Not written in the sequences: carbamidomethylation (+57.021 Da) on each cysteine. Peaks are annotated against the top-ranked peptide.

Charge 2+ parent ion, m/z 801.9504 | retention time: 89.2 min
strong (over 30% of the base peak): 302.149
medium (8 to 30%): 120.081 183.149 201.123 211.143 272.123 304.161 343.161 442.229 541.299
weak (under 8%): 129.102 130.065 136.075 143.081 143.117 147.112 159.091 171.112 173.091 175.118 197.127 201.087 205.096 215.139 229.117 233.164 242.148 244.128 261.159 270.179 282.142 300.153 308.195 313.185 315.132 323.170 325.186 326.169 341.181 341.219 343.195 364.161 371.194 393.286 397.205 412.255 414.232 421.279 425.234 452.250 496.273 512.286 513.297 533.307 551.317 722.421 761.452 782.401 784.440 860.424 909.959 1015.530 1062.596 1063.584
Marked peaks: 205.096 -> y1+; 302.149 -> y2+; 512.286 -> y4+; 722.421 -> y6+; 1062.596 -> y10+; 171.112 -> b2+; 242.148 -> b3+; 371.194 -> b4+; 442.229 -> b5+; 541.299 -> b6+; 782.401 -> b9+; 143.117 -> a2+; 343.195 -> a4+; 414.232 -> a5+; 143.081 -> int. AA; 173.091 -> int. AE-CO; 183.149 -> int. PL-CO; 197.127 -> int. VP; 201.087 -> int. AE; 211.143 -> int. PL; 244.128 -> int. GSV; 272.123 -> int. AAE; 282.142 -> int. EAV-H2O; 300.153 -> int. EAV; 308.195 -> int. PLP; 325.186 -> int. AVPG; 341.181 -> int. VPGS; 343.161 -> int. AAEA; 397.205 -> int. EAVP; 421.279 -> int. PLPL; 551.317 -> int. PGSVPL; 159.091 -> imm. W
ID: VAAEAVPGSVPLPLPW, 0.99
Chemical formula: C77H119N17O20 | Precursor mass error: +2.8 ppm | Explained intensity: 65% | Bond coverage: 10 of 15 | Observed mass: 1601.886 Da | Termini: one end was not made by the enzyme | Order not shown by the fragments: V1-A2, P7-S9, P11-L12, P13-L14

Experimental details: Sampled organism(s): Phaeodactylum tricornutum. The sample: material: cells. The digesting enzyme was trypsin. The data come from Q Exactive Plus.